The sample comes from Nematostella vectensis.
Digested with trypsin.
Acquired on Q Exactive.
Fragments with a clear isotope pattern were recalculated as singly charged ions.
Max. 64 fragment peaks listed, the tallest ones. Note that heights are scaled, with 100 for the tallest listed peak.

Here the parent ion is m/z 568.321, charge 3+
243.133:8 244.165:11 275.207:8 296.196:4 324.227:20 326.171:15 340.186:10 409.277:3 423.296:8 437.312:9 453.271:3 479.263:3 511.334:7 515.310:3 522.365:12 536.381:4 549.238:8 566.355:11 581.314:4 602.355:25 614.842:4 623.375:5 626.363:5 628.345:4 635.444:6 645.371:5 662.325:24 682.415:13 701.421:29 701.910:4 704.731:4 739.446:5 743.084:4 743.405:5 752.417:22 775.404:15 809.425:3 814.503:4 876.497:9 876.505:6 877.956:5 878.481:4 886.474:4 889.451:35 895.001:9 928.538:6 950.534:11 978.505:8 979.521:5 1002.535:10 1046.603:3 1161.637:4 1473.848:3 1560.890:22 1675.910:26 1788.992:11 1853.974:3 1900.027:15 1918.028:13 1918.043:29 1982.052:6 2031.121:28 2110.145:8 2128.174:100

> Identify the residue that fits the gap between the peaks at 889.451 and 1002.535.
Taking the difference yields 113.084, in agreement with leucine or isoleucine (L/I), residue mass 113.084.

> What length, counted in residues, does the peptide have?
Length: 15 residues.

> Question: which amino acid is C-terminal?
Lysine, symbol K.

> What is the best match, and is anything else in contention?
NRYDILNIVSSLAPK, very strong, 99%

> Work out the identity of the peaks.
mz,ion
244.165,y2
515.310,y5
549.238,b4
602.355,y6
626.363,y12-18^2
662.325,b5
701.421,y7
775.404,b6
814.503,y8
889.451,b7
928.538,y9
1002.535,b8

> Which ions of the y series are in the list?
y2, y5, y6, y7, y8 and y9.

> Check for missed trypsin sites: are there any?
Missed sites: 1, after R2.